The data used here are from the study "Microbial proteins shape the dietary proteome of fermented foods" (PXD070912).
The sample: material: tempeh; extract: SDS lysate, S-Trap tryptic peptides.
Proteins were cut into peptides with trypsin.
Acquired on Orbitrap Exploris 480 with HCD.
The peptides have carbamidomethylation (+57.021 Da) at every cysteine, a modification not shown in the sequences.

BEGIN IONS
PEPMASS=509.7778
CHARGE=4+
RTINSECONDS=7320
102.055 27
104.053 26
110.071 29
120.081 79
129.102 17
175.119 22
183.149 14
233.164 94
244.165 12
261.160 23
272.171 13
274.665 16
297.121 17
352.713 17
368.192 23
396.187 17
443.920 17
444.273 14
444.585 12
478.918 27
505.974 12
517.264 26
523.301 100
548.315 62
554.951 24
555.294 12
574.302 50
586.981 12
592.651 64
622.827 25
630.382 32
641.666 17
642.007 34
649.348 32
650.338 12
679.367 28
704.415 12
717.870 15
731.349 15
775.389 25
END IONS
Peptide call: LFLLDHHDPIMPYLRR (near certain, 99%)
Modifications: none | Backbone bonds with an ion: 9 of 15 | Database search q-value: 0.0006 | Precursor neutral mass: 2035.082 Da | Stretches of unproven order: H7-D8, P9-M11, P12-R15
Fragment ions:
523.301  y8(2+)
233.164  a2
120.081  F immonium
592.651  y14(3+)
649.348  y10(2+)
110.071  H immonium
679.367  p(3+)
478.918  y11(3+)
517.264  y12(3+)
104.053  M immonium
775.389  y12(2+)
554.951  y13(3+)
261.160  b2
175.119  y1
641.666  y15(3+)
352.713  y5(2+)
717.870  y11(2+)
704.415  y5